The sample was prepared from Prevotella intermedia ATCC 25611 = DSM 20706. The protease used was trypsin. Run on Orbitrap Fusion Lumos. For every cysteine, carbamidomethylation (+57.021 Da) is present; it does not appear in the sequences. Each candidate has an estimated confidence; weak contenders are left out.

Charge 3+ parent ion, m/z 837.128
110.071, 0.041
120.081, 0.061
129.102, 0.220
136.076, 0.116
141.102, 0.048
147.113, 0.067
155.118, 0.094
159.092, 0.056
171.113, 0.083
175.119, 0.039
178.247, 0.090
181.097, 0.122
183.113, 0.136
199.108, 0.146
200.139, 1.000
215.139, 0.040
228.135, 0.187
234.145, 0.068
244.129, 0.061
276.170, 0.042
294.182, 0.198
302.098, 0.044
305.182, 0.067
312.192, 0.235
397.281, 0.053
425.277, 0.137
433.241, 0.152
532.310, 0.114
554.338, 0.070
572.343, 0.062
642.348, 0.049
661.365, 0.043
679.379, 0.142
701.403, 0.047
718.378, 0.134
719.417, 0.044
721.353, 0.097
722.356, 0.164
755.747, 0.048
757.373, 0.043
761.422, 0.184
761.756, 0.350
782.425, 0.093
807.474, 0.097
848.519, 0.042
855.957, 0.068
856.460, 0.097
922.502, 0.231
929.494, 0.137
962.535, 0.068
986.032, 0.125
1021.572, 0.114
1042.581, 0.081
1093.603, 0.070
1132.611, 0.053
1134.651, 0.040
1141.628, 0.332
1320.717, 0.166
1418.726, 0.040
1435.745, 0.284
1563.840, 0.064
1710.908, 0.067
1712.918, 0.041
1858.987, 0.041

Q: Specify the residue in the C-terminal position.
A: K (lysine).

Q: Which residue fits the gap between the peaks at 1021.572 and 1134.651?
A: Delta = 113.079; match: leucine or isoleucine (L/I) (residue mass 113.084).

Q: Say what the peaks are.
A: y1 +K at 147.113, y2 +S at 234.145, y3 +A at 305.182, y5 +GA at 433.241, y6 +V at 532.310, y7 +F at 679.379, y8 +K at 807.474, y9 +D at 922.502, y10 +V at 1021.572, y11 +L at 1134.651, y13 +GE at 1320.717, y14 +N[Deamidated] at 1435.745, y14++ at 718.378, y15 +K at 1563.840, y15++ at 782.425, y16 +F at 1710.908, y16++ at 855.957, y17++ +F at 929.494, y18++ +L at 986.032, y19++ +I at 1042.581, y21++ +PT at 1141.628, y21+++ at 761.422, b2 +NI at 228.135, y1-H2O at 129.102, y7-H2O at 661.365, y14-NH3 at 1418.726, a2 at 200.139, internal-PT-CO at 171.113, internal-PT-H2O at 181.097, internal-PT at 199.108, internal-TI at 215.139, internal-KN[Deamidated] at 244.129, internal-FK at 276.170, internal-IPT-H2O at 294.182, internal-N[Deamidated]GE at 302.098, internal-IPT at 312.192, internal-IPTI at 425.277, internal-PTILF at 572.343, internal-PTILFF at 719.417, immonium F at 120.081, y21+++ M+1 at 761.756, y16++ M+1 at 856.460

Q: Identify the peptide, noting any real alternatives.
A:
* NIPTILFFKN[Deamidated]GELVDKFVGAASK	98%